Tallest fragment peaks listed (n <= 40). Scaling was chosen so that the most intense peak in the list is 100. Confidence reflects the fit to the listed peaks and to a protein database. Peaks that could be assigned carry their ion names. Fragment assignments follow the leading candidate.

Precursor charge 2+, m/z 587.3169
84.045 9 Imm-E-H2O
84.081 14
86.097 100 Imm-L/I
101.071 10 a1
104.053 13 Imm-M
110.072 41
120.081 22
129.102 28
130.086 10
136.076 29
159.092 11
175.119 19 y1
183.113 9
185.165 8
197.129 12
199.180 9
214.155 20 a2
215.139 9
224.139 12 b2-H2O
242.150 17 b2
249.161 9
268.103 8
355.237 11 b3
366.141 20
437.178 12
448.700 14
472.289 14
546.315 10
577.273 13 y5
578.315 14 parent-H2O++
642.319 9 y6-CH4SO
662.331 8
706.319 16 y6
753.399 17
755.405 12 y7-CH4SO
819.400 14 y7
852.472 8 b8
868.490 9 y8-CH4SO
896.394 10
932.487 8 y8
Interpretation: QLIIEASPM(+15.99)R
Estimated probability: 99%
PTMs: oxidation on M9
Formula: C50H88N14O16S
Precursor error: -2.6 ppm
Intensity explained: 49%
Backbone bonds with an ion: 6 of 9
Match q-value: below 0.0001
Protein match: Vitellogenin (NEMVEDRAFT_v1g205229, A7S177)
Location: 1163-1172
Protein's organism: Nematostella vectensis
Neutral mass: 1172.619 Da
Order taken from the database: Q1-L2, A6-P8

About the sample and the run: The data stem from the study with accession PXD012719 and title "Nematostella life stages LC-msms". Material from Nematostella vectensis was analysed. The peptides result from digestion with trypsin. Run on Q Exactive, fragmented with HCD.